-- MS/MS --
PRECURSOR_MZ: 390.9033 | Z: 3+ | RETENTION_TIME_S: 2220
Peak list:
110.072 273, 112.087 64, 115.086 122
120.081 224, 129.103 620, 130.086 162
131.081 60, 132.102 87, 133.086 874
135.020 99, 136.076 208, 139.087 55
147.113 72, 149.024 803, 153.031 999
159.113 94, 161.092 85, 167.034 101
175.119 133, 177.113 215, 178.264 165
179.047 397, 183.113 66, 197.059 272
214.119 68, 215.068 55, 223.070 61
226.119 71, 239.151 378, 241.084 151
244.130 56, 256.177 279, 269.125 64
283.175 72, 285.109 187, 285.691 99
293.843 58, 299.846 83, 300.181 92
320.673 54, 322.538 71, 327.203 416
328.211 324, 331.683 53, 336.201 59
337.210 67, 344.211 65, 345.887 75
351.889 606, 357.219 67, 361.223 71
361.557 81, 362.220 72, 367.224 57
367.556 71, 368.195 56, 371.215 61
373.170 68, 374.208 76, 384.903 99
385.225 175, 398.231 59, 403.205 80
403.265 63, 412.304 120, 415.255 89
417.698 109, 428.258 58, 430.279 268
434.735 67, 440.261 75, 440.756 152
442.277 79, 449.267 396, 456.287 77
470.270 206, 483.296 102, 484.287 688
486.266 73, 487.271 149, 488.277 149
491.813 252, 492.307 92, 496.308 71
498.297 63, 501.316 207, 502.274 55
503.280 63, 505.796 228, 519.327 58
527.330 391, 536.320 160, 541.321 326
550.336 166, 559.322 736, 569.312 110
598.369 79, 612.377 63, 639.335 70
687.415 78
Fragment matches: 112.087: imm. R-17; 120.081: b2-17^2+; 161.092: y2; 239.151: b2-17; 256.177: b2; 344.211: y6^2+; 371.215: b6^2+; 373.170: DKE internal; 384.903: precursor-18^3+; 385.225: precursor-17^3+; 430.279: y4; 440.261: b7-18^2+; 440.756: b7-17^2+; 449.267: b7^2+; 470.270: ERLA internal; 484.287: b4; 527.330: KERL internal; 536.320: y9^2+; 541.321: b9^2+; 559.322: y5; 612.377: b5; 687.415: y6
Best match: VRLDKERLAA (confident)
Calculated monoisotopic mass: 1169.6881 Da; Mass error: +0.0 ppm; Protein match: Parafibromin (CDC73, Q6P1J9); Residues: 146-155; Species: Homo sapiens; Neutral mass: 1169.688 Da

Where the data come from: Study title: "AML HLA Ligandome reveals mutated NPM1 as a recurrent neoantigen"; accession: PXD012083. Source organism: Homo sapiens. The sample: clinical group: acute myeloid leukemia; extract: HLA-bound peptides (immunoprecipitation). Enzyme: none (no digestion step). Precursors were fragmented using HCD.